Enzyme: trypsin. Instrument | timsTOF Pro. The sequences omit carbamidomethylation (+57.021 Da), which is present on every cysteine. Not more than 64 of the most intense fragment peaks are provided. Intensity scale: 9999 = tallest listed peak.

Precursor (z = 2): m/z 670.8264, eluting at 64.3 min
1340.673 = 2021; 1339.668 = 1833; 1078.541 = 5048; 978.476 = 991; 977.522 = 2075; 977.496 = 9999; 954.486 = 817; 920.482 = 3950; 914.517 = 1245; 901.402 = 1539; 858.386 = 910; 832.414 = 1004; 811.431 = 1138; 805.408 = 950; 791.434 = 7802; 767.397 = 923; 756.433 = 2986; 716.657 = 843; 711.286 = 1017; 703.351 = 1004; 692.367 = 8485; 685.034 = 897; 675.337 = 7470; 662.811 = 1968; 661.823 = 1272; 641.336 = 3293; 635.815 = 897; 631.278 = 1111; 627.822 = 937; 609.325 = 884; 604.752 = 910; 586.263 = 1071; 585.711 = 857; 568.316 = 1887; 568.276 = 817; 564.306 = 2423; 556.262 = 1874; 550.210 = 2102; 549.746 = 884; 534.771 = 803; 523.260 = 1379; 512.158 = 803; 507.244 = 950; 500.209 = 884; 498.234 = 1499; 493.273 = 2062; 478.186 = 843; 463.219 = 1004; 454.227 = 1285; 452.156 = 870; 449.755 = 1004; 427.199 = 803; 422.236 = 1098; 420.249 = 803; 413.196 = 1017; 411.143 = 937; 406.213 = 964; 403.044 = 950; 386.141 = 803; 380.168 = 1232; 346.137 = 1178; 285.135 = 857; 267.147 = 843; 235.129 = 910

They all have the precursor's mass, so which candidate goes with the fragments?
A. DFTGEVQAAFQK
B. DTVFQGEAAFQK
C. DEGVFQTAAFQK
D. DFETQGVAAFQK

Answer: A
How many b and y ions does each candidate match? 9 for A, 4 for B, 3 for C and 4 for D.

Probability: 0.99
Peak assignments: 346.137 (b3-H2O), 422.236 (y3), 493.273 (y4), 550.210 (b5), 564.306 (y5), 661.823 (parent-H2O 2+), 675.337 (y6-NH3), 692.367 (y6), 791.434 (y7), 901.402 (b9-H2O), 920.482 (y8), 977.496 (y9), 1078.541 (y10)